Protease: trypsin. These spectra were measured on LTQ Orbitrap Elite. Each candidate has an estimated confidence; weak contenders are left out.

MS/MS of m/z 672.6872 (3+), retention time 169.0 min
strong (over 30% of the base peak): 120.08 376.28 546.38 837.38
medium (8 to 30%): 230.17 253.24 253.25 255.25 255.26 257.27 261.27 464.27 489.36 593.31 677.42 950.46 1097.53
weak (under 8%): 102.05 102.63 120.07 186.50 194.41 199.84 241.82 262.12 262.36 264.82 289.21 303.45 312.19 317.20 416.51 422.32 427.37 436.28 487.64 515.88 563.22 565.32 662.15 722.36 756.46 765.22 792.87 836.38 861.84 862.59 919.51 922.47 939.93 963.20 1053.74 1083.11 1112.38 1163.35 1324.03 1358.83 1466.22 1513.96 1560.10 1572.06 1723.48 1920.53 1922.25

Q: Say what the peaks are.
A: 376.28 is y1; 489.36 is y2; 546.38 is y3; 677.42 is y4; 317.20 is b1; 464.27 is b2; 593.31 is b3; 722.36 is b4; 837.38 is b5; 950.46 is b6; 1097.53 is b7; 289.21 is a1; 436.28 is a2; 565.32 is a3; 922.47 is a6; 262.12 is int FN; 102.05 is immonium E; 120.08 is immonium F; 230.17 is cleaved tag

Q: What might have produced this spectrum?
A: (tmt)-SFEEDIFNQMGIK(tmt) (99%)